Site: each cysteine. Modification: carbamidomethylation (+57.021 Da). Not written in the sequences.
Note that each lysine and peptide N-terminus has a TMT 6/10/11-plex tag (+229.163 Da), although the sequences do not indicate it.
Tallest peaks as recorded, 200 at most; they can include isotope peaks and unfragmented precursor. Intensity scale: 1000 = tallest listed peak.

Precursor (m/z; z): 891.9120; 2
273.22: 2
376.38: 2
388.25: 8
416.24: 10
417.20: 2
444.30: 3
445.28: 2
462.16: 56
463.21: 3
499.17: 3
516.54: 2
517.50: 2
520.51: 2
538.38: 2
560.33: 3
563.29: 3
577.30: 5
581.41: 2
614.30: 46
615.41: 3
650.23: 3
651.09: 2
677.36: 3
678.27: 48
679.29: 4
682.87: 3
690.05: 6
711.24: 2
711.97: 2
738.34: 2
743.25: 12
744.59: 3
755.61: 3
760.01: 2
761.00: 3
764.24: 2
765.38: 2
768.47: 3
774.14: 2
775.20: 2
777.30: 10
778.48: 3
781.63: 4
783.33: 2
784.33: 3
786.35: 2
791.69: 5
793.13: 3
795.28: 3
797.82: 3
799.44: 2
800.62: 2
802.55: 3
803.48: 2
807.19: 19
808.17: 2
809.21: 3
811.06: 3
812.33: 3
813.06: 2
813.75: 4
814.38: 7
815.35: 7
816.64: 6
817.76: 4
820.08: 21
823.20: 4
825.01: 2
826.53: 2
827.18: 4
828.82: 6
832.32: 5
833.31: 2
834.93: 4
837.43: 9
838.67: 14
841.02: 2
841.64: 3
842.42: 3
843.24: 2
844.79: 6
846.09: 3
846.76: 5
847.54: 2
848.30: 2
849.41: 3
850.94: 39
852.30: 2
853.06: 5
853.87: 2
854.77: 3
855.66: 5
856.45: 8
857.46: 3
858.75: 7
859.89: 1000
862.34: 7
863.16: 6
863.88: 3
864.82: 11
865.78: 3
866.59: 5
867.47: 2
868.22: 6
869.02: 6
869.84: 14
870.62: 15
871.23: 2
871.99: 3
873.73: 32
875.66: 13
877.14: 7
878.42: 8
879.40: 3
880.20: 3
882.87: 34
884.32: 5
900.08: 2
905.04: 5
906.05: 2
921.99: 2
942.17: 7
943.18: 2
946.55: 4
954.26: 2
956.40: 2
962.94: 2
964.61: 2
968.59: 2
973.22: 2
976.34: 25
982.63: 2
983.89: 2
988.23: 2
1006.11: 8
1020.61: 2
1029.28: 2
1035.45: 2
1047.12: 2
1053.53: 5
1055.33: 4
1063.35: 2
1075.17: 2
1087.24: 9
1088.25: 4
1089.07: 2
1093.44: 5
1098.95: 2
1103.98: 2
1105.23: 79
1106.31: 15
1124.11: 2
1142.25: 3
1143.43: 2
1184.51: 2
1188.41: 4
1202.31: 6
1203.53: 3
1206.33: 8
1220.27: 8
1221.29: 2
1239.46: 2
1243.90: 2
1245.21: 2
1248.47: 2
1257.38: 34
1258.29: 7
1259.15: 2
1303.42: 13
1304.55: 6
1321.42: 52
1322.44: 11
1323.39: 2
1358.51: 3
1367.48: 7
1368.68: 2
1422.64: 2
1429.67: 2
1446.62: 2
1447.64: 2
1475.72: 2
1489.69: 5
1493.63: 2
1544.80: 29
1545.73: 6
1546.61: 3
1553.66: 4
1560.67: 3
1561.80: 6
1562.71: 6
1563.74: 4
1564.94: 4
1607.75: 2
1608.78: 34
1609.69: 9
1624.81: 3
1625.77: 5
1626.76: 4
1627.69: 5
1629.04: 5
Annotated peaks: 462.16 y4, 976.34 y9, 1105.23 y10 +E, 678.27 b3 +WM[Oxidation]D, 1321.42 b9, 1608.78 b12 +TAD, 882.87 p-H2O²⁺, 463.21 y4 isotope, 679.29 b3 isotope, 1106.31 y10 isotope, 1322.44 b9 isotope, 1609.69 b12 isotope
Peptide call: WM[Oxidation]DEAQSLDTADR
How sure: 0.90
Chemical formula: C71[13C]4H116N19[15N]O28S
Error: +0.1 ppm
Share of listed intensity explained: 16%
Taxon: Homo sapiens
Residues whose order the peaks leave open: W1-D3, A5-D9, T10-D12

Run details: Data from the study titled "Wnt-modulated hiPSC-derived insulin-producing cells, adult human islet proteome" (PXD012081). organism=Homo sapiens. Protease for the digest: trypsin. The instrument was Orbitrap Fusion, and the fragmentation method was CID. Fragments were measured at unit resolution, so match them within 0.5 m/z.